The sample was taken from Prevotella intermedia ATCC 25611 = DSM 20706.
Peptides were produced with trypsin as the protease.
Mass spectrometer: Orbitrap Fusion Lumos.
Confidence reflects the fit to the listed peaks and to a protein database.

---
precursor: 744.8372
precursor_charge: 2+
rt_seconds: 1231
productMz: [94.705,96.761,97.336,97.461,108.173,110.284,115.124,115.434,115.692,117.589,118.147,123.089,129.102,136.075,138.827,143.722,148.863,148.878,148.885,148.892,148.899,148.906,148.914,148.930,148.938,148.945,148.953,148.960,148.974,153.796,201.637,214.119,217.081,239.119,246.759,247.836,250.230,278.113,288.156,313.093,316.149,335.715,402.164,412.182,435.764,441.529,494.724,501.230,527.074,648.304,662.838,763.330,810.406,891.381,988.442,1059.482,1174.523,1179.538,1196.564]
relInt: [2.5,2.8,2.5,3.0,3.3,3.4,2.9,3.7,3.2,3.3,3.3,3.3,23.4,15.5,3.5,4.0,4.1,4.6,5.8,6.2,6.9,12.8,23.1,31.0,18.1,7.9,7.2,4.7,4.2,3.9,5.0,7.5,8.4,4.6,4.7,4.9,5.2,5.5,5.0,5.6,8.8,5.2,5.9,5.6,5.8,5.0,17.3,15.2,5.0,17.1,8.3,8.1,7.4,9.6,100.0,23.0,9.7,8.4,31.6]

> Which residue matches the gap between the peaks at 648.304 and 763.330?
The two peaks differ by 115.026; this matches aspartate (D), residue mass 115.027.

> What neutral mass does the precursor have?
Multiplying (m/z − 1.00728) by 2 gives a neutral mass of 1487.660 Da.

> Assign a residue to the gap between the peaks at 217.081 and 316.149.
The gap comes to 99.068. The residue that fits is valine (V), residue mass 99.068.

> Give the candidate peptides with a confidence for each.
TDVNAPQDASNNSR
Match probability: 0.99
Also possible: nothing close

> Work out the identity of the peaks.
- 648.304: y6
- 763.330: y7
- 891.381: y8
- 988.442: y9
- 494.724: y9++
- 1059.482: y10
- 217.081: b2
- 316.149: b3
- 501.230: b5
- 412.182: b4-H2O
- 288.156: a3
- 402.164: internal-QDAS